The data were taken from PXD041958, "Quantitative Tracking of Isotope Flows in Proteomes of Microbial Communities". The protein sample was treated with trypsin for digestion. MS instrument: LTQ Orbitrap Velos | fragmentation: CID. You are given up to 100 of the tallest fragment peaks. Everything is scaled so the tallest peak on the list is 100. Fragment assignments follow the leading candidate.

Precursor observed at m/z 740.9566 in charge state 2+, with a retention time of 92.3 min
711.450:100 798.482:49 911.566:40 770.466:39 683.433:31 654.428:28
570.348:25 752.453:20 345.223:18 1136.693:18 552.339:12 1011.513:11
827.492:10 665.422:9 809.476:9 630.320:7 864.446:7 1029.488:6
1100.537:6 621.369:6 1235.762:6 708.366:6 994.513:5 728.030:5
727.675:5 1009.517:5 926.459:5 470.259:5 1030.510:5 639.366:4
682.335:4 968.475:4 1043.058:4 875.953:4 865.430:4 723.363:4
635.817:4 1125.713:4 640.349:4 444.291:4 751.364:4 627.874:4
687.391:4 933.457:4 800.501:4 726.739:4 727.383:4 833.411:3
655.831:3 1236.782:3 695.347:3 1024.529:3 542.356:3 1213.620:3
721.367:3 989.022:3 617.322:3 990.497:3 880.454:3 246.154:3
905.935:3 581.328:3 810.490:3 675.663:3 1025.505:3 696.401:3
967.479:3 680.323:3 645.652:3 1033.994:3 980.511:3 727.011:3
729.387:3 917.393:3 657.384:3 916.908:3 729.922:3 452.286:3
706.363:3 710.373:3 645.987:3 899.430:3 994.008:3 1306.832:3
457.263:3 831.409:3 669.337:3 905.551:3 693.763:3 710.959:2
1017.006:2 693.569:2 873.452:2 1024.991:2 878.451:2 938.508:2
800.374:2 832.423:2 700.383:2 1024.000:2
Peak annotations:
246.154	y2
345.223	y3
444.291	y4
457.263	b4
542.356	a5
552.339	b5-H2O
570.348	b5
627.874	y12++
654.428	y6
665.422	b6-H2O
683.433	b6
711.450	y7
752.453	b7-H2O
770.466	b7
798.482	y8
809.476	b8-H2O
827.492	b8
911.566	y9
1136.693	b11
1235.762	b12
Sequence: LLETLLSGPLVVAR [99%]
Modifications: none | Monoisotopic mass: 1479.9025 Da | Error: -2.6 ppm | Backbone bonds with an ion: 9 of 13 | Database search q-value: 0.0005 | Precursor neutral mass: 1479.899 Da | Residues whose order the peaks leave open: E3-T4, P9-L10, A13-R14